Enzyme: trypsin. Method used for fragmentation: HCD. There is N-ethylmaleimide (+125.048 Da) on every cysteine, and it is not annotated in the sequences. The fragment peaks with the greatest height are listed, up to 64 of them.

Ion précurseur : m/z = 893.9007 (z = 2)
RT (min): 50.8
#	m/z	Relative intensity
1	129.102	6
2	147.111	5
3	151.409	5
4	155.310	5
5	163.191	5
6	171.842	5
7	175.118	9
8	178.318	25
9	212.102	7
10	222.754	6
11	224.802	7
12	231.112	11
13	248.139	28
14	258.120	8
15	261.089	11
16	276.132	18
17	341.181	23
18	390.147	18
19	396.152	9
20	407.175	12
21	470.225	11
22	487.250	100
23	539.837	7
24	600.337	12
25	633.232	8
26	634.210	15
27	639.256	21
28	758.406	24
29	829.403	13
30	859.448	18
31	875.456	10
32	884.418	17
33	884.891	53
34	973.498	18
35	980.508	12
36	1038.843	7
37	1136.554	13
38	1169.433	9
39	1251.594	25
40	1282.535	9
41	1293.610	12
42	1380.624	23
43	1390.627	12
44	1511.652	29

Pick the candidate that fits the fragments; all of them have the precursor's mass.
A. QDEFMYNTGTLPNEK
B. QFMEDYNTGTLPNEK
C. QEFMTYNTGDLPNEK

Choice B, QFMEDYNTGTLPNEK.

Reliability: 99%
Assignments: 129.102: y1-H2O; 147.111: y1; 212.102: int. PN; 248.139: a2; 258.120: b2-H2O; 261.089: int. ME; 276.132: b2; 390.147: b3-NH3; 407.175: b3; 470.225: y4-NH3; 487.250: y4; 600.337: y5; 633.232: b5-H2O; 634.210: b5-NH3; 758.406: y7; 859.448: y8; 884.891: precursor-H2O++; 973.498: y9; 1136.554: y10; 1251.594: y11; 1282.535: b11-H2O; 1380.624: y12; 1511.652: b13